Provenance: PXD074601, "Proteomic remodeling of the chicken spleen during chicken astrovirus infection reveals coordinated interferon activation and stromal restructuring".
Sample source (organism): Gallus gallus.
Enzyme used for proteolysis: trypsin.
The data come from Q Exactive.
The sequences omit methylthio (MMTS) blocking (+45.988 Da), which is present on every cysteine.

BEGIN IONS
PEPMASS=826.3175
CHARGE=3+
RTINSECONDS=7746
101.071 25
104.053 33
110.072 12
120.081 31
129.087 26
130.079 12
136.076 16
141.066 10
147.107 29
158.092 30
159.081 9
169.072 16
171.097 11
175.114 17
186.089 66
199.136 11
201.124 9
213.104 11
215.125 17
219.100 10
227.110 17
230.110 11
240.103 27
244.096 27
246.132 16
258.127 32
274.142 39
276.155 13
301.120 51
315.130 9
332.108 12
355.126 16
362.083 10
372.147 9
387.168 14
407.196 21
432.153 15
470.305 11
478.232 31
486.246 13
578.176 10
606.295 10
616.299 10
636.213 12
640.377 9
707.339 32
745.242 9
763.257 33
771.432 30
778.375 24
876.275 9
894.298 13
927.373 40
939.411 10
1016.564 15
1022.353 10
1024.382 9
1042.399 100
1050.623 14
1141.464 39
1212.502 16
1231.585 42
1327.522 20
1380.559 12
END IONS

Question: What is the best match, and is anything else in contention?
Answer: NADMSEDMQQDAVDCATQAMEK
Chance of being right: 0.99

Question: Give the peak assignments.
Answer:
  276.155 y2 +EK
  407.196 y3 +M
  478.232 y4 +A
  606.295 y5 +Q
  707.339 y6 +T
  778.375 y7 +A
  927.373 y8 +C
  1042.399 y9 +D
  1141.464 y10 +V
  1212.502 y11 +A
  1327.522 y12 +D
  186.089 b2 +NA
  432.153 b4 +DM
  763.257 b7 +SED
  894.298 b8 +M
  1022.353 b9 +Q
  1024.382 y9-H2O
  745.242 b7-H2O
  876.275 b8-H2O
  158.092 a2
  315.130 QDA internal
  332.108 SED internal
  101.071 imm Q
  104.053 imm M

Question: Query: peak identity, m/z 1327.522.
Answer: m/z 1327.522 = y12; the last 12 residues (DAVDCATQAMEK), charge 1+.

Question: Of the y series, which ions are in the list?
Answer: y2, y3, y4, y5, y6, y7, y8, y9, y10, y11 and y12.